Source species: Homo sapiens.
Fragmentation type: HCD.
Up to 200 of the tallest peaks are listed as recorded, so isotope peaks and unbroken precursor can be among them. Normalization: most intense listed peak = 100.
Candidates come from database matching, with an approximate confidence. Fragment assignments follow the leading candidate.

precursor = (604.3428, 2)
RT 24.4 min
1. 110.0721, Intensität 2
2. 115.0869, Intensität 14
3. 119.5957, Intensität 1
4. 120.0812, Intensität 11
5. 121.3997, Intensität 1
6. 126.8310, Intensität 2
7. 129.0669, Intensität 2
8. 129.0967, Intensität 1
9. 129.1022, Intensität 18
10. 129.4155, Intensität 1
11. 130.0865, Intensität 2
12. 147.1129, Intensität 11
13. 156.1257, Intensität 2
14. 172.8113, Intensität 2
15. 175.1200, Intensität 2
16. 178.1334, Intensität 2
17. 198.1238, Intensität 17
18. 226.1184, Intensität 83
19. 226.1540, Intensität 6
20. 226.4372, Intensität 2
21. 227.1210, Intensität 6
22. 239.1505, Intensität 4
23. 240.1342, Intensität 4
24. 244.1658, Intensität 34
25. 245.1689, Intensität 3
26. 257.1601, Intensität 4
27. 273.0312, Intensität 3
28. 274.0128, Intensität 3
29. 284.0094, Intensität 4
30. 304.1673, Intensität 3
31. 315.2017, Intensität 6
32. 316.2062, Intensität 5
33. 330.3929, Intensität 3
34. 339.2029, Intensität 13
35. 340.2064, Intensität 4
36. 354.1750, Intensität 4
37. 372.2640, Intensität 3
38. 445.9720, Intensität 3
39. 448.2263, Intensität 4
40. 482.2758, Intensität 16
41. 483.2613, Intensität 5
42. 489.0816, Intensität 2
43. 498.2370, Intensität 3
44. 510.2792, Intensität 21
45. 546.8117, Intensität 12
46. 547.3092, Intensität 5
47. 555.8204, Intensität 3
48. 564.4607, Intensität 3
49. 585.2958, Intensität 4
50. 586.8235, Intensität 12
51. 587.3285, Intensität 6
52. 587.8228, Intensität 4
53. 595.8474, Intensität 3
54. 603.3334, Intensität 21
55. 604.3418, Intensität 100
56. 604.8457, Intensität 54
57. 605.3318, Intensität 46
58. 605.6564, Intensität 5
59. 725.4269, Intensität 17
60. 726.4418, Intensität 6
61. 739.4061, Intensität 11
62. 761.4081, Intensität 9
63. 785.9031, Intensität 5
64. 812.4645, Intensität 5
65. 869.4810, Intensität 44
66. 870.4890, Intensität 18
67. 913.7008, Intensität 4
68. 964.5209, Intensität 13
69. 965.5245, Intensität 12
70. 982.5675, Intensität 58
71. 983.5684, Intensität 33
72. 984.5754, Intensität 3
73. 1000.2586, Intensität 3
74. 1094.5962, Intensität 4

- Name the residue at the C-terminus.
  Lysine, i.e. K.

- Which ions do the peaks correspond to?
    147.1129 y1+
  244.1658 y2+
  372.2640 y3+
  725.4269 y6+
  812.4645 y7+
  869.4810 y8+
  982.5675 y9+
  555.8204 y10++
  226.1184 b2+
  339.2029 b3+
  483.2613 b5+
  964.5209 b9+
  129.1022 y1-H2O+
  130.0865 y1-NH3+
  226.1540 y2-H2O+
  546.8117 y10-H2O++
  198.1238 a2+
  604.3418 prec++
  257.1601 int(QK)
  354.1750 int(PQQ)
  482.2758 int(PQQK)
  227.1210 b2+ iso1
  245.1689 y2+ iso1
  340.2064 b3+ iso1
  547.3092 y10-H2O++ iso1
  604.8457 prec++ iso1
  870.4890 y8+ iso1
  965.5245 b9+ iso1
  983.5684 y9+ iso1
  984.5754 y9+ iso2

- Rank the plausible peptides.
  PQLGSPQQKPK (0.99)

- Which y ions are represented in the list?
  y1, y2, y3, y6, y7, y8, y9 and y10.

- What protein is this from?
  von Willebrand factor A domain-containing protein 8 (VWA8, A3KMH1), residues 1703 to 1713.

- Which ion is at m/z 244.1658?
  Identity of m/z 244.1658: y2+ - the last 2 residues (PK), charge 1+.